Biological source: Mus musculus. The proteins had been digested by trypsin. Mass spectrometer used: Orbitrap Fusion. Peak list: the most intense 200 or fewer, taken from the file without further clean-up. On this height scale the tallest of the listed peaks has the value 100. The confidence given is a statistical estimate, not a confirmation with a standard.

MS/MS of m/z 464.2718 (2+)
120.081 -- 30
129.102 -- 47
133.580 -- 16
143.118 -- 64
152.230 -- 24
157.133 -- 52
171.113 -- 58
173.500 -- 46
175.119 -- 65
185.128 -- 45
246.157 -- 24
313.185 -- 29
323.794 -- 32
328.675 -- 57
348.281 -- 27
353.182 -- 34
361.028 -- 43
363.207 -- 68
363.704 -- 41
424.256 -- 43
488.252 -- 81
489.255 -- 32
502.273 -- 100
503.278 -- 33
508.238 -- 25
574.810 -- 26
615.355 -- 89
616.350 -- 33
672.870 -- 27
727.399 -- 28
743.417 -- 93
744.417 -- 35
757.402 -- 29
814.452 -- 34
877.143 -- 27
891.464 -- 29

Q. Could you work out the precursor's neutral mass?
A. Using (m/z − 1.00728) × 2, the mass is 926.529 Da.

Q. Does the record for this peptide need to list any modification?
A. No, there is none to report.

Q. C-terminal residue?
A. Arginine, R.

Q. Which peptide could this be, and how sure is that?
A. LAQIQQAR
Posterior probability: 0.99

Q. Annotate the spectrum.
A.
157.133  a2
175.119  y1
185.128  b2
246.157  y2
313.185  b3
363.704  y6-NH3(2+)
502.273  y4
503.278  y4 iso1
615.355  y5
743.417  y6
744.417  y6 iso1
814.452  y7

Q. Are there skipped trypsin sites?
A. There are none.

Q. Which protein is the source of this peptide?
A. Double-stranded RNA-binding protein Staufen homolog 2 (Stau2, Q8CJ67), residues 312 to 319.

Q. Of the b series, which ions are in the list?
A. b2 and b3.